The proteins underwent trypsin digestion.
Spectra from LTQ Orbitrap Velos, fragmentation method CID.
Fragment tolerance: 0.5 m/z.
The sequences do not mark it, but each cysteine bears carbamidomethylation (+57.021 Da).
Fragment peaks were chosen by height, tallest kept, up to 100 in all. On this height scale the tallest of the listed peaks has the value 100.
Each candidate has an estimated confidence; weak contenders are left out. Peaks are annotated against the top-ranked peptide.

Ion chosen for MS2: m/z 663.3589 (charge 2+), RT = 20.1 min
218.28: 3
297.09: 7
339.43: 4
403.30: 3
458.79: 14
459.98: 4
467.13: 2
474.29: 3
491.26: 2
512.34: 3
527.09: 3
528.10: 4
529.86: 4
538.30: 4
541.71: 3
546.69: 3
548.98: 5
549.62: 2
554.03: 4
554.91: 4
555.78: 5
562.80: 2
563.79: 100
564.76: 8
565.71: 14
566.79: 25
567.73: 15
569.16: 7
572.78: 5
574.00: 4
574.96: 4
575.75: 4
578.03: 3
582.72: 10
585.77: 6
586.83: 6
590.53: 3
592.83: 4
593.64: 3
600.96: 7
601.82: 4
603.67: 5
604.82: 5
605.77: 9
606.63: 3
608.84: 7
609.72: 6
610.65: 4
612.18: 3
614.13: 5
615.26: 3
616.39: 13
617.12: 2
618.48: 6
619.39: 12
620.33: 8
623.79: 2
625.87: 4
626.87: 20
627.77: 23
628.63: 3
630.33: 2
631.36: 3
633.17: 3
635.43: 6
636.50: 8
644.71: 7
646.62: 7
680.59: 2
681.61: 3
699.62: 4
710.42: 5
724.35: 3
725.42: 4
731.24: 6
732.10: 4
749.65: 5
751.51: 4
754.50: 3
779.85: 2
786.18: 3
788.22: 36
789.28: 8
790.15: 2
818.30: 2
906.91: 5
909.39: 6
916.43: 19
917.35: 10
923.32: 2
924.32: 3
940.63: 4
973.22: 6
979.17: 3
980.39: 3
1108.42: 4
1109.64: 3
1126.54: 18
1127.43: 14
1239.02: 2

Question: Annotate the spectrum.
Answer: 403.30: y4, 474.29: y5, 616.39: y7, 731.24: y8, 788.22: y9, 916.43: y10, 458.79: y10²⁺, 1126.54: y12, 563.79: y12²⁺, 627.77: y13²⁺, 297.09: b3, 538.30: b5, 710.42: b7, 923.32: b10, 980.39: b11, 732.10: y8 iso1, 789.28: y9 iso1, 917.35: y10 iso1, 1127.43: y12 iso1

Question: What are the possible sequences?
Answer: AQPIKGDAAAGQAK (prob. 0.99)